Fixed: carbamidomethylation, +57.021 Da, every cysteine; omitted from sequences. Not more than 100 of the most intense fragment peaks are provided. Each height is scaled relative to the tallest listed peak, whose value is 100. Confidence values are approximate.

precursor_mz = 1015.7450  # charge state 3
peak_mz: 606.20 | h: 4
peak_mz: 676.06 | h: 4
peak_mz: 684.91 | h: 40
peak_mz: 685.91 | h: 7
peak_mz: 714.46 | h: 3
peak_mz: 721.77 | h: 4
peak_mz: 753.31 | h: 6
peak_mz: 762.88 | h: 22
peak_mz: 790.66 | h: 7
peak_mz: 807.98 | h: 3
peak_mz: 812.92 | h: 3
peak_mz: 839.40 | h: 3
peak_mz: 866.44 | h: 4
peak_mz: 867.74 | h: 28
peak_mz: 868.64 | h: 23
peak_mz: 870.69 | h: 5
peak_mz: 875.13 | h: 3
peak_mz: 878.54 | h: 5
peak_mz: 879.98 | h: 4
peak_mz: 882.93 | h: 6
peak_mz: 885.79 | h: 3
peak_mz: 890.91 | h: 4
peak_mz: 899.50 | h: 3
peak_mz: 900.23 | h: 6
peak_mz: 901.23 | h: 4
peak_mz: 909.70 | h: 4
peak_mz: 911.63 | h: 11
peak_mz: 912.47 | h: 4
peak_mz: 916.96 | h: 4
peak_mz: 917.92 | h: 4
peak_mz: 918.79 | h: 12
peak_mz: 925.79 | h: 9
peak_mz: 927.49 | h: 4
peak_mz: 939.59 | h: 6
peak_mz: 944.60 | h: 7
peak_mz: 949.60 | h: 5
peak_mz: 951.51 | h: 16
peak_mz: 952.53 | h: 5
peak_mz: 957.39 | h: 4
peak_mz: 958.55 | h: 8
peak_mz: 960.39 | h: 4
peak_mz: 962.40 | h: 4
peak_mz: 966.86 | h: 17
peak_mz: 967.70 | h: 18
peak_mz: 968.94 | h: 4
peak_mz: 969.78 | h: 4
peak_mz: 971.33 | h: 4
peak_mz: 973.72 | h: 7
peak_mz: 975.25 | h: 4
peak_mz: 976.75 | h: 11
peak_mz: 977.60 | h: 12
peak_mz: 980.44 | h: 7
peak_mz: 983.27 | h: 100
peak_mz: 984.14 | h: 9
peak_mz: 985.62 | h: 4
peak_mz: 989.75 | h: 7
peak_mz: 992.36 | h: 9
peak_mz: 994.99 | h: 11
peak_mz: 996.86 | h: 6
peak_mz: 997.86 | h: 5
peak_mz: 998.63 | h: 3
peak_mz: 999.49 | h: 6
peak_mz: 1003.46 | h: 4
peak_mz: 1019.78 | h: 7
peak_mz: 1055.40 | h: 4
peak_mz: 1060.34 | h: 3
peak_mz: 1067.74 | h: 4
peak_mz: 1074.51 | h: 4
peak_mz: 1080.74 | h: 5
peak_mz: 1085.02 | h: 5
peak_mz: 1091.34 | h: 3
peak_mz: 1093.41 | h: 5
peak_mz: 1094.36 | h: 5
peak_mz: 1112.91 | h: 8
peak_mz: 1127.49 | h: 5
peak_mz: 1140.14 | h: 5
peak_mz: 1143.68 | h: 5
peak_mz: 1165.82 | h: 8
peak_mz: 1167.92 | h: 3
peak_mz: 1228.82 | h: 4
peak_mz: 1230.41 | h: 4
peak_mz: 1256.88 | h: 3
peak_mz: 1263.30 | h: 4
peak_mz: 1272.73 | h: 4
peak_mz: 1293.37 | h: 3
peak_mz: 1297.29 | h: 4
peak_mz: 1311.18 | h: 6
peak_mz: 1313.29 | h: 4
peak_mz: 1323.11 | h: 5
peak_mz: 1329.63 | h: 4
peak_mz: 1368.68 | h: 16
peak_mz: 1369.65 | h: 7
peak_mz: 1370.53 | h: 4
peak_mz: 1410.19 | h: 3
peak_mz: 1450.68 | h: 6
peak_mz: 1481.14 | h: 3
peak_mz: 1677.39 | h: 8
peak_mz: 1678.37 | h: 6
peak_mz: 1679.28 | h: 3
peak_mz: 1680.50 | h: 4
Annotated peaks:
- y5, 606.20
- y6 +F, 753.31
- y7 +L, 866.44
- y9 +NY, 1143.68
- y11 +PQ, 1368.68
- y11++, 684.91
- y12++ +R, 762.88
- y14++ +PL, 867.74
- y15++ +S[Phospho], 951.51
- b10, 1311.18
- y23-H3PO4+++, 925.79
- parent-H3PO4+++, 983.27
- y11 isotope, 1369.65
Candidates: {"[Acetyl]-MEDSM[Oxidation]DMDMS[Phospho]PLRPQNYLFGCELK": 0.50, "[Acetyl]-M[Oxidation]EDSMDMDMS[Phospho]PLRPQNYLFGCELK": 0.25, "[Acetyl]-MEDSMDM[Oxidation]DMS[Phospho]PLRPQNYLFGCELK": 0.10}
Positional isomers that this scan does not fully resolve.
Measured neutral mass: 3044.213 Da

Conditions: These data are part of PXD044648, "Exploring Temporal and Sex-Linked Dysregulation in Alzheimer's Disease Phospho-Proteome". Sampled organism(s): Mus musculus. Protease for the digest: trypsin. MS2 spectra: CID, acquired on LTQ Orbitrap Elite. Fragment m/z values are accurate only to about 0.5.